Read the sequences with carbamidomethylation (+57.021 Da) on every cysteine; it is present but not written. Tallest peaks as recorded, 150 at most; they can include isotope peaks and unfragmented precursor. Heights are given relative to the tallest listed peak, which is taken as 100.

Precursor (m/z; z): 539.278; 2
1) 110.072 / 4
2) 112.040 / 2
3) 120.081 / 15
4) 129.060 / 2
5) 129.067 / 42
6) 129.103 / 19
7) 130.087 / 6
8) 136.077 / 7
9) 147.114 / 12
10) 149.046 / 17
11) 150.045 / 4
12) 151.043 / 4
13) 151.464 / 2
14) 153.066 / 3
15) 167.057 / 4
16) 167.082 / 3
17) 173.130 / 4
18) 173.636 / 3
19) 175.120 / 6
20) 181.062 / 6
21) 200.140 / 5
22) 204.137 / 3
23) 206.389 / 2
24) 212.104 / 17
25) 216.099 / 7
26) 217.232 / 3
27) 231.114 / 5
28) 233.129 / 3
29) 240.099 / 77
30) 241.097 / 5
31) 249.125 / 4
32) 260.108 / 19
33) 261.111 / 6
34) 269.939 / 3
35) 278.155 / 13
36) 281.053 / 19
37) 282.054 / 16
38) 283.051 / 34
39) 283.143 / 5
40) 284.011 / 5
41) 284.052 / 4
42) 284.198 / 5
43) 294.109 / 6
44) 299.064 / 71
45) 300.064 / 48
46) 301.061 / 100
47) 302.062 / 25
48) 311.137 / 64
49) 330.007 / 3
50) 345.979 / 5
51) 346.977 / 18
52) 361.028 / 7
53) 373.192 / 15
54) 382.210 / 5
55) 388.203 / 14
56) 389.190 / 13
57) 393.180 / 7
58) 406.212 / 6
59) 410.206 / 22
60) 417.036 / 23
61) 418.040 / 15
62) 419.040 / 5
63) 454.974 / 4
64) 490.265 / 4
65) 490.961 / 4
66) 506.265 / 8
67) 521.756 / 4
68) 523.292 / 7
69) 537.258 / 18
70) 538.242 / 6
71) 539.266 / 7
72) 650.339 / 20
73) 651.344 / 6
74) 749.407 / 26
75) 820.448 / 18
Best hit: (ac)-SQAVLMQMK [0.99]
PTMs: acetylation on the N-terminus
Formula: C45H80N12O14S2
Calculated monoisotopic mass: 1076.5358 Da
Explained intensity: 35%
Protein's organism: Homo sapiens
Observed mass: 1076.541 Da
Labelled peaks: 147.114 [y1 +K]; 278.155 [y2 +M]; 406.212 [y3 +Q]; 537.258 [y4 +M]; 650.339 [y5 +L]; 749.407 [y6 +V]; 820.448 [y7 +A]; 129.103 [y1-H2O]; 130.087 [y1-NH3]; 388.203 [y3-H2O]; 389.190 [y3-NH3]; 240.099 [b2-H2O]; 311.137 [b3-H2O]; 410.206 [b4-H2O]; 523.292 [b5-H2O]; 284.198 [internal AVL]; 373.192 [internal LMQ]; 651.344 [y5+i]

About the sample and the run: Origin (species): Homo sapiens. The protease used was trypsin. Fragmentation was carried out by HCD.